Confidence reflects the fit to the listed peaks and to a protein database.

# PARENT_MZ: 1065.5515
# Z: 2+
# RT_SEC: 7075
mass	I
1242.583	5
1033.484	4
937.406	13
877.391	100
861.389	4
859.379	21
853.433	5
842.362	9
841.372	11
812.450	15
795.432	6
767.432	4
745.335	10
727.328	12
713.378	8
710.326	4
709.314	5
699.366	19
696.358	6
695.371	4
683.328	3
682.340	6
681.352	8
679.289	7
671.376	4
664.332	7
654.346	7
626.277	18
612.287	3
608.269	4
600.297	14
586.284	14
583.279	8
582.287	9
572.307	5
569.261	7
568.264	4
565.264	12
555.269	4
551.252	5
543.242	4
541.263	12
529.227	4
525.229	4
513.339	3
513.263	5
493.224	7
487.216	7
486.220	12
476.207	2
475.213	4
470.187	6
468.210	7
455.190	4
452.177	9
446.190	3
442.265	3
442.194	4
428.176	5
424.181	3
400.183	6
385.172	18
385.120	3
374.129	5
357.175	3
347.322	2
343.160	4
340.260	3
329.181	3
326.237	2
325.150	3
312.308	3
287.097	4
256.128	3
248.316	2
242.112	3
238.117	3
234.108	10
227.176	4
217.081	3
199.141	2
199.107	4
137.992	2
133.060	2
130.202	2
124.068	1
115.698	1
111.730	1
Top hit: VSNGDLIIITAGVPTGETGTTN
Certainty: very likely, 90%
PTMs: none
Theoretical neutral mass: 2129.0852 Da
Share of listed intensity explained: 48%
Bond coverage: 9 of 21
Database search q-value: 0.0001
Protein: Pyruvate kinase (pyk, Q99TG5)
Position in protein: 444-465
Organism: Staphylococcus aureus
Peptide ends: one end was not made by the enzyme
Order not fixed by the main ion series: V1-L6, I9-A11, G12-V13, P14-T15, G16-E17, T18-T20
Peak annotations:
ion	m/z
y(1)	133.060
y(2)-17	217.081
y(2)	234.108
internal PTG-18	238.117
internal PTG	256.128
internal NGD	287.097
internal TAGV	329.181
internal LII	340.260
internal SNGD	374.129
internal PTGE	385.172
internal NGDL	400.183
b(5)-18	455.190
y(5)-18	475.213
internal PTGET	486.220
y(5)	493.224
internal PTGETG	543.242
b(6)-18	568.264
b(6)-17	569.261
b(6)	586.284
y(7)	679.289
b(7)-18	681.352
b(7)-17	682.340
b(7)	699.366
b(8)-17	795.432
b(8)	812.450
y(9)-18	859.379
y(9)	877.391
y(11)	1033.484

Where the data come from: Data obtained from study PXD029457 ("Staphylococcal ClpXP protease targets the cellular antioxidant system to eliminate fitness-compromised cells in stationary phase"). The sample was taken from Staphylococcus aureus. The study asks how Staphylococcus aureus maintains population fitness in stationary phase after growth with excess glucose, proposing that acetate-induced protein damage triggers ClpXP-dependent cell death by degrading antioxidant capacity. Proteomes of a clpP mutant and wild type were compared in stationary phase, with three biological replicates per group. Peptides were generated by digestion with trypsin. The instrument in this experiment was Orbitrap Fusion Lumos.